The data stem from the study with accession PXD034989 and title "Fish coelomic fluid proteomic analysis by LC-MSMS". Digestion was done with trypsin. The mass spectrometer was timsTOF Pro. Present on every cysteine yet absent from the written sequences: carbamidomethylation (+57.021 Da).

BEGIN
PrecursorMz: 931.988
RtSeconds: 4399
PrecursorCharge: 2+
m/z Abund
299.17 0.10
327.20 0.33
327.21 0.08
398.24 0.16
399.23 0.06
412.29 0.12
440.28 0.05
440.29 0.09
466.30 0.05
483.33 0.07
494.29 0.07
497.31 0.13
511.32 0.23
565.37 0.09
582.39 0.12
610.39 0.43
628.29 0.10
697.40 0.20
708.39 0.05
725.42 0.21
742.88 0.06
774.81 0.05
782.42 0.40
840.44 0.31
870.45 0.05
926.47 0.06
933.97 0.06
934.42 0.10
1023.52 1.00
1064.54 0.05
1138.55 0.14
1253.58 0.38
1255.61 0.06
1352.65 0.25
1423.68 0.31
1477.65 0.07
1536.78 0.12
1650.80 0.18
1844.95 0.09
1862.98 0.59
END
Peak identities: y6 (782.42), y8 (926.47), y9 (1023.52), y10 (1138.55), y11 (1253.58), y12 (1352.65), y13 (1423.68), y14 (1536.78), y15 (1650.80), b3 (327.20), b4 (440.29), b5 (511.32), b6 (610.39), b7 (725.42), b8 (840.44), b5-NH3 (494.29), b7-NH3 (708.39), b11-NH3 (1064.54), a4 (412.29), a5 (483.33), a6 (582.39), int(VNIA) (398.24)
Rank 1: LVNIAVDDPGSPYYALR
Conf.: confident, 99%
Other candidates: none close
Modified residues: none
Molecular formula: C85H131N21O26
Calculated monoisotopic mass: 1861.9574 Da
Intensity explained: 72%
Bonds covered: 9 of 16
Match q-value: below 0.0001
Neutral mass: 1861.961 Da